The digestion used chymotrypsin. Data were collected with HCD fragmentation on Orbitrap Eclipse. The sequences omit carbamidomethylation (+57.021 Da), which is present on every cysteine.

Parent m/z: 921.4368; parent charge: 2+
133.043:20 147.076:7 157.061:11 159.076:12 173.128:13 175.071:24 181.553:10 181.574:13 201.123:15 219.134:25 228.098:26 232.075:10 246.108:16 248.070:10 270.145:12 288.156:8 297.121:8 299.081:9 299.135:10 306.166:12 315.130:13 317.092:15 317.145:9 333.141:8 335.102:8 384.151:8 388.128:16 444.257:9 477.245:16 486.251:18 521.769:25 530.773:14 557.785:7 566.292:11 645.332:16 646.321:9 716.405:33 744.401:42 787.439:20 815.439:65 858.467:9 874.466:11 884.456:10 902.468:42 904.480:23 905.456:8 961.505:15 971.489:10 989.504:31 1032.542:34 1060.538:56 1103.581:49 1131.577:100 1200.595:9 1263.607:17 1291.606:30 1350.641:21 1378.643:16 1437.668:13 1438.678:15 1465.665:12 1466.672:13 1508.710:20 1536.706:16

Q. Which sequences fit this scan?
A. SLSRSNVASSAACSSASSL
Estimated confidence: 99%

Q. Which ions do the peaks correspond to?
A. 133.043 immonium C(cam), 147.076 internal-SS-CO, 157.061 internal-SS-H2O, 159.076 internal-AS, 173.128 a2, 175.071 internal-SS, 201.123 b2, 219.134 y2, 228.098 internal-ASS-H2O, 232.075 internal-AC, 246.108 internal-ASS, 248.070 internal-CS, 270.145 b3-H2O, 288.156 b3, 306.166 y3, 317.092 internal-CSS-H2O, 317.145 internal-ASSA, 333.141 internal-SSAS, 335.102 internal-CSS, 444.257 b4, 486.251 b10-H2O^2, 521.769 b11-H2O^2, 530.773 b11^2, 566.292 b12^2, 645.332 b6, 716.405 a7, 744.401 b7, 787.439 a8, 815.439 b8, 884.456 b9-H2O, 902.468 b9, 961.505 a10, 971.489 b10-H2O, 989.504 b10, 1032.542 a11, 1060.538 b11, 1103.581 a12, 1131.577 b12, 1263.607 a13, 1291.606 b13, 1350.641 a14, 1378.643 b14, 1437.668 a15, 1438.678 a15 isotope, 1465.665 b15, 1466.672 b15 isotope, 1508.710 a16, 1536.706 b16

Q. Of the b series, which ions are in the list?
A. b2, b3, b4, b6, b7, b8, b9, b10, b11, b12, b13, b14, b15 and b16.

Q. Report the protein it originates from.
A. Alpha-internexin (INA, Q16352), residues 42 to 60.

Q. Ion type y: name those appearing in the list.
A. y2 and y3.

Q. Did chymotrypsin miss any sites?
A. 1, on the C-terminal side of L2.